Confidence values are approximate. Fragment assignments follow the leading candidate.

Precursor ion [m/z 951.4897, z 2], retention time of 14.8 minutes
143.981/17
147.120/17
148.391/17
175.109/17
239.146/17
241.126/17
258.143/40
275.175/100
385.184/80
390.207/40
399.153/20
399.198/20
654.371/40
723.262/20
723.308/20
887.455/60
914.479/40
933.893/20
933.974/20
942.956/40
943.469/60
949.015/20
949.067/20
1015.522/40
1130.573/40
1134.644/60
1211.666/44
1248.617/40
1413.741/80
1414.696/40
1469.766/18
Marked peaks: 258.143 = y2-NH3; 275.175 = y2; 385.184 = b4; 654.371 = b6; 887.455 = y8; 914.479 = b8; 1015.522 = b9; 1211.666 = b11; 1248.617 = y11
ID: GNNVIRPYTPVSDVDQK
Reliability: 90%
PTMs: none | Formula: C82H132N24O28 | Matched intensity: 43% | Backbone bonds with an ion: 6 of 16 | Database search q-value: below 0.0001 | Observed mass: 1900.965 Da

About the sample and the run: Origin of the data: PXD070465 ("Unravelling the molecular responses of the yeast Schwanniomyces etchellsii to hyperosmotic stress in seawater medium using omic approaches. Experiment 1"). Protein digestion was performed with trypsin. What were the spectra measured on? TripleTOF 6600+.